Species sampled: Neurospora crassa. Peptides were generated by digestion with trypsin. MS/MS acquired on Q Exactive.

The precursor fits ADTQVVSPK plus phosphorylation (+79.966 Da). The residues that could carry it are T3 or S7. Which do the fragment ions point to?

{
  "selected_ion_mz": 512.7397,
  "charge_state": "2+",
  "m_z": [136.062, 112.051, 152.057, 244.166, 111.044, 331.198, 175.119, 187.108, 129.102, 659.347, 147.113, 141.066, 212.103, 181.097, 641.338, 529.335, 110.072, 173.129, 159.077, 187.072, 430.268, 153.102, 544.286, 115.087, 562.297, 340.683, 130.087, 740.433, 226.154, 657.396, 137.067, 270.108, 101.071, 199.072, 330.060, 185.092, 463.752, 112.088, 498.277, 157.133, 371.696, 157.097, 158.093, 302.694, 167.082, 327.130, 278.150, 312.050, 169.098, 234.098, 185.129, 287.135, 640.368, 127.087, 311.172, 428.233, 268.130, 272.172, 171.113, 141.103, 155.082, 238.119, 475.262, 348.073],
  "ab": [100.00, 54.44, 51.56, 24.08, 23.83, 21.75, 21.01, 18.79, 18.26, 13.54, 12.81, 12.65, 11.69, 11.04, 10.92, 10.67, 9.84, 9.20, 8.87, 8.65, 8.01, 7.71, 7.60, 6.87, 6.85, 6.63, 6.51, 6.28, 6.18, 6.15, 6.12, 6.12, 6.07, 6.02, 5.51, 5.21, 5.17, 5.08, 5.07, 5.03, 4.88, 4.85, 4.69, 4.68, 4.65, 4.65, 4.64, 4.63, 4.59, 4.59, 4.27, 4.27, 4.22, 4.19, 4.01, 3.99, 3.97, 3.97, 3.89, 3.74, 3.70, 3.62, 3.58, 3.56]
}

The ions y3 at 331.198, y4 at 430.268 and y5 at 529.335 fit T3 and not S7. Result: site T3, ADT(ph)QVVSPK.

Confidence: very strong, 99%
Annotation:
| m/z | ion |
|---|---|
| 244.17 | y2 |
| 331.20 | y3 |
| 129.10 | y1-H2O |
| 147.11 | y1 |
| 529.34 | y5 |
| 159.08 | a2 |
| 187.07 | b2 |
| 430.27 | y4 |
| 130.09 | y1-NH3 |
| 740.43 | y7-H3PO4 |
| 226.15 | y2-H2O |
| 657.40 | y6 |
| 270.11 | b3-H3PO4 |
| 101.07 | immonium Q |
| 463.75 | precursor-H3PO4 2+ |
| 640.37 | y6-NH3 |
| 428.23 | y8-H3PO4 2+ |